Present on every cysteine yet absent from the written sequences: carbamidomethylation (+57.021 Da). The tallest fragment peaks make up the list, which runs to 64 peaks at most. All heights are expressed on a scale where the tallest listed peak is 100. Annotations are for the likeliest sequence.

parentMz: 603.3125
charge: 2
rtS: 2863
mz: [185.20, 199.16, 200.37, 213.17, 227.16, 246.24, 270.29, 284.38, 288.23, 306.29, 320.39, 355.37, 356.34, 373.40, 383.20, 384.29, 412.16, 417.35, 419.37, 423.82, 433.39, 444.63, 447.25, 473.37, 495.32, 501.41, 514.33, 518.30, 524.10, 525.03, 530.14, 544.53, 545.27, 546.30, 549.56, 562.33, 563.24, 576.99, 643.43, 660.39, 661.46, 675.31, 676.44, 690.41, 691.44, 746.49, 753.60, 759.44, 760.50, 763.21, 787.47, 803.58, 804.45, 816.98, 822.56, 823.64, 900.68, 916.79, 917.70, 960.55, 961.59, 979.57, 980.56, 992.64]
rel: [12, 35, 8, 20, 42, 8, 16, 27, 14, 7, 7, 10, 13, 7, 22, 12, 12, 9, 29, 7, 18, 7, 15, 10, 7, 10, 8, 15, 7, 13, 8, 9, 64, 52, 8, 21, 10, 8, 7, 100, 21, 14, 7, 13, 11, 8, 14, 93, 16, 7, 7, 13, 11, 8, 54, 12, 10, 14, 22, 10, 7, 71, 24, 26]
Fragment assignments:
- y2 +AR, 246.24
- y5 +PSD, 545.27
- y6 +D, 660.39
- y7 +V, 759.44
- y9 +GY, 979.57
- b2 +LL, 227.16
- b3 +G, 284.38
- b4 +Y, 447.25
- b9, 960.55
- a2, 199.16
- a4, 419.37
- y7 13C, 760.50
- y9 13C, 980.56
Interpretation: LLGYVDPSDAR
Estimated confidence: 99%
PTMs: none
Calculated mass: 1204.6088 Da
Precursor error: +1.4 ppm
Matched intensity: 44%
Bond coverage: 6 of 10
Order taken from the database: P7-D9, A10-R11

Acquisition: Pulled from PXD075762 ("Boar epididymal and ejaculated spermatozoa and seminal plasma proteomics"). Organism of origin: Sus scrofa domesticus. Sample conditions: strain: Pietrain; material: ejaculated spermatozoa; health: mature fertile; fraction: gel band 16; extract: SDS extraction, SDS-PAGE in-gel tryptic digest. Cleaved with trypsin. Instrument: LTQ Orbitrap Velos, CID. The fragment scans are low resolution (about ±0.5 m/z).